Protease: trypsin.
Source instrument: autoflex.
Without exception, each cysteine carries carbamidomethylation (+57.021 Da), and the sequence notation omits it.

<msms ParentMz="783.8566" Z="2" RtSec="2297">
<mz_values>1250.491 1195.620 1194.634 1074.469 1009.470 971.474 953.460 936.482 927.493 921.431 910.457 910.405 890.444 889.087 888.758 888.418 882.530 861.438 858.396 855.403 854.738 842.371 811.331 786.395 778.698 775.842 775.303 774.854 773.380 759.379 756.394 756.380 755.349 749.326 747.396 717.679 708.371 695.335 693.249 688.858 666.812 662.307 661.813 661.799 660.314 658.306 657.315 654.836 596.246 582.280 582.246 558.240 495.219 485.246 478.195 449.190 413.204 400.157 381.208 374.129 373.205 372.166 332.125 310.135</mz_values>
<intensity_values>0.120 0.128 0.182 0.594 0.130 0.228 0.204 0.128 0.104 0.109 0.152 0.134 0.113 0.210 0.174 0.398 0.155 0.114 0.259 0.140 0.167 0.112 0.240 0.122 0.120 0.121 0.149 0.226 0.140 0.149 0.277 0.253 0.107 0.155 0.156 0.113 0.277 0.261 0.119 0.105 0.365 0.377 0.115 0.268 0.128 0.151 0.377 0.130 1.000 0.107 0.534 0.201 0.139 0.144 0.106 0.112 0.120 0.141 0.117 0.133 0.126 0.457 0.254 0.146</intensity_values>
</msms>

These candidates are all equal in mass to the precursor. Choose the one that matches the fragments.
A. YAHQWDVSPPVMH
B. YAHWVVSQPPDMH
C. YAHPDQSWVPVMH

Option B, YAHWVVSQPPDMH. Matched b and y ions stand at 2 for A, 10 for B and 3 for C.

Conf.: almost certain, 99%
Assignments:
* 372.166 = b3
* 413.204 = b7-H2O^2
* 558.240 = b4
* 596.246 = y5
* 657.315 = b5
* 658.306 = y11-NH3^2
* 666.812 = y11^2
* 756.380 = b6
* 774.854 = parent-H2O^2
* 811.331 = y7
* 910.405 = y8
* 953.460 = b8-H2O
* 971.474 = b8
* 1009.470 = y9